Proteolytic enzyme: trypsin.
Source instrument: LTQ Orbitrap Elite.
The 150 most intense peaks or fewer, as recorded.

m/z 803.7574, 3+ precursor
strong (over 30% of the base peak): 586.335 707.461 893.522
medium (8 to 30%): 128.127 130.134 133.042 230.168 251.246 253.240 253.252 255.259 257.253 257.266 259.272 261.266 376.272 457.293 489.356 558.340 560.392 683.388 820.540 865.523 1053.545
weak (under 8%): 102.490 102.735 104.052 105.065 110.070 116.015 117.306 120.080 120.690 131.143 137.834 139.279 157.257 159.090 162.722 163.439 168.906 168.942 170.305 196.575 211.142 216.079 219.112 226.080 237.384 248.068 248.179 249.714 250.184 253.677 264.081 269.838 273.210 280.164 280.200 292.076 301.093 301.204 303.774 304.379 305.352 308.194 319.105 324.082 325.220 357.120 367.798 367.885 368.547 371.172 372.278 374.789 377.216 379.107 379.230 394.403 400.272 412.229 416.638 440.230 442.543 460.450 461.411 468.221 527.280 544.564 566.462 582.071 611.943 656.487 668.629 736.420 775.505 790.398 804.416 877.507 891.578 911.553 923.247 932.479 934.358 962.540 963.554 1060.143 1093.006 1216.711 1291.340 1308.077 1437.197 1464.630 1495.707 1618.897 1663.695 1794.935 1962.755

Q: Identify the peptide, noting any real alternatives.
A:
1. (+229.16)-AVGEPPLC(+57.02)MSC(+57.02)SALFALK(+229.16)	99%

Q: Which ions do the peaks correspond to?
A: immonium M 104.052, immonium F 120.080, reporter 128.127, reporter 130.134, reporter 131.143, immonium C(cam) 133.042, internal-PL 211.142, internal-FA 219.112, intact tag 230.168, internal-SC(+57.02) 248.068, internal-C(+57.02)M-CO 264.081, a1 273.210, internal-C(+57.02)M 292.076, internal-C(+57.02)SA-H2O 301.093, b1 301.204, internal-PPL 308.194, internal-C(+57.02)SA 319.105, internal-PLC(+57.02) 371.172, a2 372.278, y1 376.272, internal-C(+57.02)MS 379.107, b2 400.272, b3 457.293, internal-PPLC(+57.02) 468.221, y2 489.356, a4 558.340, y3 560.392, b4 586.335, b5 683.388, y4 707.461, y5 820.540, a7 865.523, y6 891.578, b7 893.522, b8 1053.545

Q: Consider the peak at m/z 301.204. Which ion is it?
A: The ion observed at m/z 301.204 is b1. It represents the first residue (A), charge 1+.